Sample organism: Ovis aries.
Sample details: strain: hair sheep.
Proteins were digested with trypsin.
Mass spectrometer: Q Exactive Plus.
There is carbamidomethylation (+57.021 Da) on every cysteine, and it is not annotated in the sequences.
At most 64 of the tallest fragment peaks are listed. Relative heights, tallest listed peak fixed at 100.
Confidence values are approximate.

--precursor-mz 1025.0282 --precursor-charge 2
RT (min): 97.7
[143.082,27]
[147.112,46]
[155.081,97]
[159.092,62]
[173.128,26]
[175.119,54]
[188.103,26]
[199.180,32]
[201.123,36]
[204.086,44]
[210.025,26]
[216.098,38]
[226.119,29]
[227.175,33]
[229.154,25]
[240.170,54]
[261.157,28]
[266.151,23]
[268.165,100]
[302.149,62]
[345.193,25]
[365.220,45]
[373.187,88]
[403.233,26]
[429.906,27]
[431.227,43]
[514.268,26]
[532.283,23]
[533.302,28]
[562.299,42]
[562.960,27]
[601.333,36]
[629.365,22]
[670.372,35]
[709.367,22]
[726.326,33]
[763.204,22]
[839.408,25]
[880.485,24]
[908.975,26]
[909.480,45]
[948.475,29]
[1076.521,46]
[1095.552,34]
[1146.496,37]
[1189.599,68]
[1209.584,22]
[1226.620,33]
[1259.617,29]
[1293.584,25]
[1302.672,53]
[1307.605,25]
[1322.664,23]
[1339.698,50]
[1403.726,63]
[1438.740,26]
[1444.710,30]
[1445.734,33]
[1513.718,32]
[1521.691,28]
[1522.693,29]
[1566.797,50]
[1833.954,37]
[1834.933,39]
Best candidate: NTPGIYTLLENYHSWIK
Estimated confidence: high
Monoisotopic mass: 2048.0367 Da
Error: +2.5 ppm
Intensity explained: 32%
Bond coverage: 9 of 16
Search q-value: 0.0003
From protein: Serine protease 55 (PRSS55, A0AC11B4T2)
Organism: Ovis aries
Neutral mass: 2048.042 Da
Peaks accounted for:
ion	m/z
y1	147.112
immonium W	159.092
a2	188.103
b2	216.098
internal-PGI	268.165
internal-PGIY	431.227
y4	533.302
y5	670.372
y15-NH3^2	908.975
y15-NH3^2+i	909.480
y8	1076.521
y9	1189.599
y10	1302.672
y11	1403.726
y12	1566.797
y15	1833.954